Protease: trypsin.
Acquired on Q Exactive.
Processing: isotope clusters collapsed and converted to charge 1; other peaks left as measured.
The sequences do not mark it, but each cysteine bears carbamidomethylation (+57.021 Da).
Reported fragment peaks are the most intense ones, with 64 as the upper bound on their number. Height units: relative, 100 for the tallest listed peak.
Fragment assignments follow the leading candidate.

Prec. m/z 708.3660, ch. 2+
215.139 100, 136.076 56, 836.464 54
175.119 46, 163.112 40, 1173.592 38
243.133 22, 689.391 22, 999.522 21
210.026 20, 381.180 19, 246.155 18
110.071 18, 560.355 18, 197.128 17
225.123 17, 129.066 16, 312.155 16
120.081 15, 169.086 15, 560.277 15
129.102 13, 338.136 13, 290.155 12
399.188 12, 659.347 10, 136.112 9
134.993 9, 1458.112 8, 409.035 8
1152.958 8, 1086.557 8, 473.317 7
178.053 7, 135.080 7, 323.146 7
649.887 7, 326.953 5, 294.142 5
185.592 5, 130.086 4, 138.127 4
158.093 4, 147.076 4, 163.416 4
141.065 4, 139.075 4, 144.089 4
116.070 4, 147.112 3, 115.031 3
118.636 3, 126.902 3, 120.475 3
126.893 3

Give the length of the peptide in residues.
It has 12 residues.

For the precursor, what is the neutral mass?
(m/z − 1.00728) × 2 = 1414.717 Da.

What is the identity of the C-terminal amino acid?
Arginine, symbol R.

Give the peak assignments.
ion	m/z
a2	215.139
Imm-Y	136.076
y7	836.464
y1	175.119
y10	1173.592
b2	243.133
y6	689.391
y8	999.522
y5	560.355
b2-18	225.123
b3-18	312.155
Imm-F	120.081
int SSY	338.136
b4-18	399.188
y9	1086.557
y4	473.317
y1-17	158.093

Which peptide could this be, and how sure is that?
ELSSYFQ[Deamidated]SGLKR (90%)

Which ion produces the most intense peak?
Ion: a2. m/z: 215.139. Corresponds to the first 2 residues (EL), charge 1+, minus CO.

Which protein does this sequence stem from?
Phycobiliprotein ApcE (apcE, P28035, Synechococcus sp.), residues 42 to 53.